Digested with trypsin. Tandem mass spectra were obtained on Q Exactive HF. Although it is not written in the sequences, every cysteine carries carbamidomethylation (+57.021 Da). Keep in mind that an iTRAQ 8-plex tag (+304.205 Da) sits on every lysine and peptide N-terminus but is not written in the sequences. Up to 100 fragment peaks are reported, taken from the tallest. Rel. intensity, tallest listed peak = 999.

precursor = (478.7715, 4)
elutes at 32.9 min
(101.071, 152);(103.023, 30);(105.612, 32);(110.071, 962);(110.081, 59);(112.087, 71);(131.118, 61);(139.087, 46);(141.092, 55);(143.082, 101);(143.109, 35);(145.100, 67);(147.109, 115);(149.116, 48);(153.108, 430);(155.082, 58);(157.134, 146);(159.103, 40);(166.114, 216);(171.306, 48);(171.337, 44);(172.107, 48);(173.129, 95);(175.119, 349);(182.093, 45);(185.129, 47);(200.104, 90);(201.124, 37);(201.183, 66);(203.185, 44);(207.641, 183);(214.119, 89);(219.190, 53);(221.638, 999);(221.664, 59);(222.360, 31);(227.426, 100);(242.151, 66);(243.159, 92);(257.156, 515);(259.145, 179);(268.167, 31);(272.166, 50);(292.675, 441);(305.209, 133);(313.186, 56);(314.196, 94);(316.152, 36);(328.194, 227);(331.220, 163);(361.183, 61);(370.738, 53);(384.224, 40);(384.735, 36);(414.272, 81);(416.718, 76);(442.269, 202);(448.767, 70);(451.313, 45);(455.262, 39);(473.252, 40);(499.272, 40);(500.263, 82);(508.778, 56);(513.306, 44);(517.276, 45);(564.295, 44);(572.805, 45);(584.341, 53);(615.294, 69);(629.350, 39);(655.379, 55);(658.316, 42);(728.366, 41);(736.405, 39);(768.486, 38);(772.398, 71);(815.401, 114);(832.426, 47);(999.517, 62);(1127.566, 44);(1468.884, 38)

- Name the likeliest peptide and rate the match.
  HAAAIQAISLDADRR
Reliability: almost certain
Lower-ranked matches: none in contention

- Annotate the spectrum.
  y1 175.12 | y2 331.22 | y2²⁺ 166.11 | y4 517.28 | y4²⁺ 259.15 | y7 832.43 | y7²⁺ 416.72 | y8²⁺ 473.25 | y9²⁺ 508.78 | y10²⁺ 572.81 | y11²⁺ 629.35 | b1 442.27 | b1²⁺ 221.64 | b2 513.31 | b2²⁺ 257.16 | b3 584.34 | b3²⁺ 292.68 | b4 655.38 | b4²⁺ 328.19 | b5²⁺ 384.74 | b6²⁺ 448.77 | y2-NH3 314.20 | y4-H2O 499.27 | y4-NH3 500.26 | y5-NH3 615.29 | y6-NH3 728.37 | y7-NH3 815.40 | y9-NH3 999.52 | y10-NH3 1127.57 | y10-NH3²⁺ 564.30 | a1 414.27 | internal-AA 143.08 | internal-AI-CO 157.13 | internal-QA-CO 172.11 | internal-IS-CO 173.13 | internal-AI 185.13 | internal-QA 200.10 | internal-IS 201.12 | internal-AAA 214.12 | internal-IQ 242.15 | internal-AIQ 313.19 | internal-SLD 316.15 | internal-AAIQ 384.22 | Imm-Q 101.07 | Imm-H 110.07 | Imm-R-NH3 112.09